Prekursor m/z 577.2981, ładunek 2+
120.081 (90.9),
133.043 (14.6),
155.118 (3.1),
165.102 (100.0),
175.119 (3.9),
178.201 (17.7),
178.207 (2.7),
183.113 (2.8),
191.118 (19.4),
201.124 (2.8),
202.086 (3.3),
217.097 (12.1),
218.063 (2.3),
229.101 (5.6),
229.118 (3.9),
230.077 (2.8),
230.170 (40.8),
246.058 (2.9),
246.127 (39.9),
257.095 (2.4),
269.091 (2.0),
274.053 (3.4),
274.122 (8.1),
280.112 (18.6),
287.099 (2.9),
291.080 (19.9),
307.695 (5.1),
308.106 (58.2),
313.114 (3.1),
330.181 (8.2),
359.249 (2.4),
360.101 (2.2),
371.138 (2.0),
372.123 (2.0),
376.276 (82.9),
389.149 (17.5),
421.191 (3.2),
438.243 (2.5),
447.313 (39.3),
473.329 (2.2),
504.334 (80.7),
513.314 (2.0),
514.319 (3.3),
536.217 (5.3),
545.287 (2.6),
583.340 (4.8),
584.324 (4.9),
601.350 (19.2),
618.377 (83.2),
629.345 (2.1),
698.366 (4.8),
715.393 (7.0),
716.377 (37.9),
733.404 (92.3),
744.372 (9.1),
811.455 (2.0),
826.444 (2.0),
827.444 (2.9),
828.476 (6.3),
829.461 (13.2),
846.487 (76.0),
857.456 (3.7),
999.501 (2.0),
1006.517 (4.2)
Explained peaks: 376.276 [y1 +K[TMT6plex]], 447.313 [y2 +A], 504.334 [y3 +G], 618.377 [y4 +N], 733.404 [y5 +D], 846.487 [y6 +L], 1006.517 [y7 +C[Carbamidomethyl]], 308.106 [b2 +FC[Carbamidomethyl]], 421.191 [b3 +L], 536.217 [b4 +D], 359.249 [y1-NH3], 601.350 [y4-NH3], 715.393 [y5-H2O], 716.377 [y5-NH3], 828.476 [y6-H2O], 829.461 [y6-NH3], 280.112 [a2], 201.124 [internal-LD-CO], 229.118 [internal-LD], 230.077 [internal-DN], 246.127 [internal-C[Carbamidomethyl]L-CO], 274.122 [internal-C[Carbamidomethyl]L], 287.099 [internal-DNG], 389.149 [internal-C[Carbamidomethyl]LD], 120.081 [imm F], 133.043 [imm C(cam)], 230.170 [tag ion]
Ranking: {"FC[Carbamidomethyl]LDNGAK[TMT6plex]": "high, 99%"}
Modifications: carbamidomethylation on C2 and a TMT 6/10/11-plex tag on K8
Chemical formula: C47[13C]4H81N12[15N]O15S
Mass error: +1.4 ppm
Matched intensity: 75%
Source protein: Phosphoglycerate kinase 1 (Pgk1, P09411)
Protein positions: 49-56
Organism: Mus musculus
Order not shown by the fragments: none

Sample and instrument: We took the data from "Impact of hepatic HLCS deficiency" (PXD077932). The biological source of the sample is Mus musculus. Sample conditions: run type: fraction series; material: liver; genotype: Hlcs floxed; time: 24 h fasted; tmt mix: eGFP-injected control and iCre-injected Hlcs liver knockout; fraction: 18. Digestion of the proteins employed trypsin. MS/MS on Orbitrap Fusion Lumos, fragmentation by HCD.